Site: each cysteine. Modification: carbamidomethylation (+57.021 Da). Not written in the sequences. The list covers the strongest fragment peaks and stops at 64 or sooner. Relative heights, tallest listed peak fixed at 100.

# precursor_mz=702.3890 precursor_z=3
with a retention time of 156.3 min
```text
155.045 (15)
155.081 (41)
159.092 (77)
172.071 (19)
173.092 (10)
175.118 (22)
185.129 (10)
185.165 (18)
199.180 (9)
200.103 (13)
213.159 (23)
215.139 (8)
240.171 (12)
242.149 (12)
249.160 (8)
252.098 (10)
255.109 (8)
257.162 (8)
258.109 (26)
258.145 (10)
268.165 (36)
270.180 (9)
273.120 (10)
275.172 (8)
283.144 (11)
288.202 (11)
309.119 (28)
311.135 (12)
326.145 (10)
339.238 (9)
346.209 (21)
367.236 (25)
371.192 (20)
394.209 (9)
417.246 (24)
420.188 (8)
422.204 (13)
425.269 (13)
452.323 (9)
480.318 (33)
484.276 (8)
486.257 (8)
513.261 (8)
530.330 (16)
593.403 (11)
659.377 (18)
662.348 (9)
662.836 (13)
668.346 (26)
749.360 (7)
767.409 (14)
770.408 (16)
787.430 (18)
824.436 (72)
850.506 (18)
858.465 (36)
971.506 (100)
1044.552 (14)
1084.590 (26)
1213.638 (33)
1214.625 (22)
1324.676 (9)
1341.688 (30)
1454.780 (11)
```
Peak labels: 175.118: y1 +R; 288.202: y2 +I; 668.346: y5 +NEH; 767.409: y6 +V; 824.436: y7 +G; 971.506: y8 +F; 486.257: y8 2+; 1084.590: y9 +I; 1213.638: y10 +E; 1341.688: y11 +Q; 1454.780: y12 +I; 172.071: b2 +GN; 326.145: b4 +PG; 662.348: y11-H2O 2+; 662.836: y11-NH3 2+; 155.045: b2-NH3; 252.098: b3-NH3; 309.119: b4-NH3; 422.204: b5-NH3; 155.081: int PG; 185.165: int IV-CO; 213.159: int IV; 242.149: int IQ; 258.109: int QE; 268.165: int PGI; 270.180: int GIV; 367.236: int PGIV; 371.192: int IQE; 417.246: int IFGV; 480.318: int PGIVL; 484.276: int LIQE; 593.403: int PGIVLI
Assignment: GNPGIVLIQEIFGVNEHIR
Reliability: secure
Formula: C95H153N27O27 | Calculated monoisotopic mass: 2104.1429 Da | Precursor error: +1.1 ppm | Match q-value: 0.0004 | Protein: Carboxymethylenebutenolidase (Dienelactone) hydrolase (DLH) (Rmet_3645, Q1LH59) | Residues whose order the peaks leave open: G1-N2, P3-G4, I5-L7, N15-H17

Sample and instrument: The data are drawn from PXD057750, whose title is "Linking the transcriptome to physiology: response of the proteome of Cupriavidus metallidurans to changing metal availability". Source organism: Cupriavidus metallidurans CH34. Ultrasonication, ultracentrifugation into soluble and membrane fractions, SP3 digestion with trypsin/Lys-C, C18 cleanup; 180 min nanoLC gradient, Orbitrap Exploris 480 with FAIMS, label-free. Digestion of the proteins employed trypsin. The measurements used Orbitrap Exploris 480 as the mass spectrometer and HCD for fragmentation.